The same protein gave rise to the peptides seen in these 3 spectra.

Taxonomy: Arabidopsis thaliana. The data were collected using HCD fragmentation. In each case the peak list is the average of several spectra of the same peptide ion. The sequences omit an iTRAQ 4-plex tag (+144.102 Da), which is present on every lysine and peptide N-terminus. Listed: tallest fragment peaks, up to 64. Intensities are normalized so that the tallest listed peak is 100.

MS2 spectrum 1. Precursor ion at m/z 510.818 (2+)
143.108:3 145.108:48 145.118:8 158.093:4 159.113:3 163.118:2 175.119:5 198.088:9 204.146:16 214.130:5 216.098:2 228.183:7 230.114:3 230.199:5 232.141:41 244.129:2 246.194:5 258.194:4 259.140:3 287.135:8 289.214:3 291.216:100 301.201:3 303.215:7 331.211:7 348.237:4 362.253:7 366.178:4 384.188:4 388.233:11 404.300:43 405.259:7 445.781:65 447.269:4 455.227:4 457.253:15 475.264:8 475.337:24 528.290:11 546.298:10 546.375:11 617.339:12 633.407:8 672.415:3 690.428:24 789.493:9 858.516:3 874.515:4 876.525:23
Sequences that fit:
- SVGSAALK [firm]
Peak annotations:
ion	m/z
y1	291.216
y2	404.300
y3	475.337
y4	546.375
y5	633.407
y6	690.428
y7	789.493
b1	232.141
b2	331.211
b3	388.233
b4	475.264
b5	546.298
b6	617.339
y6-H2O	672.415
b4-H2O	457.253
b5-H2O	528.290
a1	204.146
a2	303.215
a4	447.269
int(GSA-H2O)	198.088
int(GSA)	216.098
int(SAA)	230.114
int(VGS)	244.129
int(GSAA)	287.135
intact tag	145.108

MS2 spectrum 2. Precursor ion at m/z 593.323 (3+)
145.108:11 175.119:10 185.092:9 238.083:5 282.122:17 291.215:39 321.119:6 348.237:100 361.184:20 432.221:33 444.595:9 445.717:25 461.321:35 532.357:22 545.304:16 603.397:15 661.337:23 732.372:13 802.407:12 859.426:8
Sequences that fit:
- TDALDAAGNTTAAIGK [firm]
Peak annotations:
ion	m/z
y1	291.215
y2	348.237
y3	461.321
y4	532.357
y5	603.397
b2	361.184
b3	432.221
b4	545.304
b7	802.407
b8	859.426
intact tag	145.108

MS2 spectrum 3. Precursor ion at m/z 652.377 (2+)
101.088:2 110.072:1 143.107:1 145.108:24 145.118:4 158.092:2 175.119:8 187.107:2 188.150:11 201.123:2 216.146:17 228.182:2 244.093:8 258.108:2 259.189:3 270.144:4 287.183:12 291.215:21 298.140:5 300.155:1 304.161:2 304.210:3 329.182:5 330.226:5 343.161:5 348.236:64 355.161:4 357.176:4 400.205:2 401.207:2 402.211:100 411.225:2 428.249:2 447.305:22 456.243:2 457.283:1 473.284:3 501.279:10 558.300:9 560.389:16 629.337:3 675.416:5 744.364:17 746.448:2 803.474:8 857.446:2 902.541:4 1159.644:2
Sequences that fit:
- AADVGADLVGK [firm]
Peak annotations:
ion	m/z
y1	291.215
y2	348.236
y3	447.305
y4	560.389
y5	675.416
y6	746.448
y7	803.474
y8	902.541
b1	216.146
b2	287.183
b3	402.211
b4	501.279
b5	558.300
b6	629.337
b7	744.364
b8	857.446
y2-H2O	330.226
a1	188.150
a2	259.189
a4	473.284
int(GAD)	244.093
int(ADL)	300.155
int(ADVG)	343.161
int(GADL)	357.176
intact tag	145.108

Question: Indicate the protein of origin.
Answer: Pyrophosphate-energized vacuolar membrane proton pump 1 (AVP1, P31414).

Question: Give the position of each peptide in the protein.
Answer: AADVGADLVGK (255-265), TDALDAAGNTTAAIGK (530-545), SVGSAALK (600-607).

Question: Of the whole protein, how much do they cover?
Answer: 35/770 residues (5%).